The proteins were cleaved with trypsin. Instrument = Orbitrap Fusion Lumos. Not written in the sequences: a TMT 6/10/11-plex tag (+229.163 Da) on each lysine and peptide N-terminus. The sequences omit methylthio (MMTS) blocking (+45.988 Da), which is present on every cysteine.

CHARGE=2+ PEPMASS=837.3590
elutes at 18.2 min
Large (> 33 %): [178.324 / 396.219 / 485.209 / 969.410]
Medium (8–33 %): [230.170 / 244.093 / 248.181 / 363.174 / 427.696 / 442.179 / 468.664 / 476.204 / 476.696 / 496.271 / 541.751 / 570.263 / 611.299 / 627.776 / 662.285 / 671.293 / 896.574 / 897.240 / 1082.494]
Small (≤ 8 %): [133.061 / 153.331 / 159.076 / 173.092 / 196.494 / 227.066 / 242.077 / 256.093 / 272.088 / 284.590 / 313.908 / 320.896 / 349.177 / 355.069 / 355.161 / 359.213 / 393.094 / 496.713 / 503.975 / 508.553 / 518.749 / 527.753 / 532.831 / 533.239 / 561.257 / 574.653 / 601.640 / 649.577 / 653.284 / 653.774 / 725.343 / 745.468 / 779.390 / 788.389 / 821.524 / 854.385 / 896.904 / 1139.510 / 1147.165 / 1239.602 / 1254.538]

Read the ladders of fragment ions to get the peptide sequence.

In neutral form, the 2+ precursor at m/z 837.3590 has a mass of 1672.703 Da.

b ions read from the N-terminal end; the starting point is a proton (1.007):
b1 359.213: +358.206 = E with the terminal +229.16
b2 496.271: +137.058 = H
b3 611.299: +115.028 = D
b4 725.343: +114.044 = N
b5 854.385: +129.042 = E
b6 969.410: +115.025 = D
b7 1082.494: +113.084 = L/I
b8 1139.510: +57.016 = G
b9 1254.538: +115.028 = D
Last b -> MH+ - H2O (whole peptide): 401.16 = a gap, not read here

That gives EHDNEDLGD{401.16}; these steps do not settle the rest. Each L may be isoleucine.

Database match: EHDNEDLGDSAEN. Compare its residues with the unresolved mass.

401.16 = SAEN (calculated 401.155)
Peptide mass: 1672.702 Da (calculated).

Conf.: secure, 99%
Peak annotations: 133.06 [y_1], 159.08 [int. SA], 230.17 [cleaved tag], 244.09 [y_2-H2O], 359.21 [b_1], 476.20 [b_6-H2O++], 476.70 [b_6-NH3++], 485.21 [b_6++], 496.27 [b_2], 533.24 [b_7-NH3++], 541.75 [b_7++], 561.26 [b_8-H2O++], 570.26 [b_8++], 611.30 [b_3], 627.78 [b_9++], 662.29 [b_10-H2O++], 671.29 [b_10++], 725.34 [b_4], 854.39 [b_5], 969.41 [b_6], 1082.49 [b_7], 1139.51 [b_8], 1254.54 [b_9]